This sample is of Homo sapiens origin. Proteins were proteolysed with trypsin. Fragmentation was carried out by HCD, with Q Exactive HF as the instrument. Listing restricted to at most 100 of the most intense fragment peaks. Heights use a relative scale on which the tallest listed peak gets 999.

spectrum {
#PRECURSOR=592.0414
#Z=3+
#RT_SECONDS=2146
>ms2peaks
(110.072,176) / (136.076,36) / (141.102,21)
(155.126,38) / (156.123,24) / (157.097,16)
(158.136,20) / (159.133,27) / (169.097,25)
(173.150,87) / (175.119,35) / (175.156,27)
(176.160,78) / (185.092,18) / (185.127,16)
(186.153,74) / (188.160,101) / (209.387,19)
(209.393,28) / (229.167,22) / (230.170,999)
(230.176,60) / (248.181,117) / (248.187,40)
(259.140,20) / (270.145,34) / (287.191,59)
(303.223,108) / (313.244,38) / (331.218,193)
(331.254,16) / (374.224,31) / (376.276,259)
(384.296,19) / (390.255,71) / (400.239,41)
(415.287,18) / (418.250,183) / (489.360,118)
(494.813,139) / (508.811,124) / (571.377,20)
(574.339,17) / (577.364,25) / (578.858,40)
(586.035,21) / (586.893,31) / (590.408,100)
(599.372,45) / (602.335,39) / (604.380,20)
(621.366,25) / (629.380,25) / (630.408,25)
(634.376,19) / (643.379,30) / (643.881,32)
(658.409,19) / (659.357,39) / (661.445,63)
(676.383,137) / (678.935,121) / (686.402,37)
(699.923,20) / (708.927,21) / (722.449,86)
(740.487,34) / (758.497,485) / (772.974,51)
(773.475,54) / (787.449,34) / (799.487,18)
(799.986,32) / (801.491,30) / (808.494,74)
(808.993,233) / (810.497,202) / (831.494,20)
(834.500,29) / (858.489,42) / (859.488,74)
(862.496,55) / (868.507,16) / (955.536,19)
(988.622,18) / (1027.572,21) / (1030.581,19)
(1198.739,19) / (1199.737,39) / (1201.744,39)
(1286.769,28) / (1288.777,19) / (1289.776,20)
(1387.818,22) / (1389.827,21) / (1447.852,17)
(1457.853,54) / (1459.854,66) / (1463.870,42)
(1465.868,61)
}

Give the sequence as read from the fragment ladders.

The precursor has m/z 592.0414 and charge 3+, which gives a neutral mass of 1773.102 Da.

Start at 19.018 (water plus a proton) and follow the y series from the C-terminus:
y1 376.276: +357.258 = K(+229.16)
y2 489.360: +113.084 = L/I
y3 590.408: +101.048 = T
y4 661.445: +71.037 = A
y5 758.497: +97.052 = P
Last y ion to whole peptide (MH+): 1015.61 = an unassigned stretch

Here is the b series, read from the N-terminus and starting from a proton (1.007):
b1 331.218: +330.211 = T with the terminal +229.16
b2 418.250: +87.032 = S
b4 602.335: +184.085 = a gap, perhaps P + S
b5 659.357: +57.022 = G

b 659.357 plus y 758.497 differs from the neutral mass plus two protons by 357.26 = K(+229.16)

Sequence with mass gaps: [TMT6plex]-TS[gap 184.085]GK[TMT6plex]PATLK[TMT6plex]. Leu and Ile weigh the same, so both are written L.

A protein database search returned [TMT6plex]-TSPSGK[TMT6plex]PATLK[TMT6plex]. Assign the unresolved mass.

184.085: PS, 184.085 by calculation
The whole peptide comes to 1773.097 Da, against 1773.102 measured.

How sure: 99%
Identified fragments: 230.17 [cleaved tag] | 270.15 [internal PAT] | 287.19 [y3-NH3 2+] | 303.22 [a1] | 331.22 [b1] | 376.28 [y1] | 390.26 [a2] | 400.24 [b2-H2O] | 418.25 [b2] | 489.36 [y2] | 508.81 [b6 2+] | 574.34 [a4] | 586.04 [prec-H2O 3+] | 586.89 [y7 2+] | 590.41 [y3] | 599.37 [internal PSGK[TMT6plex]] | 602.34 [b4] | 630.41 [y8 2+] | 634.38 [b9-H2O 2+] | 643.38 [b9 2+] | 643.88 [b9 2+ M+1] | 659.36 [b5] | 661.45 [y4] | 678.94 [y9 2+] | 699.92 [b10 2+] | 722.45 [y10 2+] | 740.49 [y5-H2O] | 758.50 [y5]